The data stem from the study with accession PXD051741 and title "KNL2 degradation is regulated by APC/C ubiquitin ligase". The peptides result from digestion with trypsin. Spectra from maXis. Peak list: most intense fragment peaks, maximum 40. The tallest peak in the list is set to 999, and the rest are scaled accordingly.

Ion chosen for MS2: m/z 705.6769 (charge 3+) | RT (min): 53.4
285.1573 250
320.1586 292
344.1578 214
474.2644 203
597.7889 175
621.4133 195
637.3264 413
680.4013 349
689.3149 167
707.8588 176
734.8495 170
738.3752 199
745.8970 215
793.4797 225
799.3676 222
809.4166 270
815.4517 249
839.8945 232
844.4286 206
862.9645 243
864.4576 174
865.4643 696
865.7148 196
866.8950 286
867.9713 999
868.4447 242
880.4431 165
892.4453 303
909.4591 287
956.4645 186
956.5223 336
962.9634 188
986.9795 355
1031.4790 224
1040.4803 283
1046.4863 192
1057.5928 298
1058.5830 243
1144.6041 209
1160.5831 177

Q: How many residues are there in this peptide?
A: 18 residues long.

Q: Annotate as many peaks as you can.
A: {"y4": 474.2644, "y5": 637.3264, "y6": 738.3752, "y7": 809.4166, "y12++": 734.8495, "y13++": 799.3676, "b3": 320.1586, "b9": 1046.4863, "y3-NH3": 344.1578, "y8-CH4SO": 892.4453, "y14-H2O++": 839.8945, "y16-H2O++": 962.9634}

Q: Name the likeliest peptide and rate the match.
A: TAFVVEHDFIM(ox)ATYLADR - 99%

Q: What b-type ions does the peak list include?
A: b3 and b9.

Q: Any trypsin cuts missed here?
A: None present.

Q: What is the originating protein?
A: ABC transporter E family member 2 (ABCE2, Q8LPJ4), residues 520 to 537.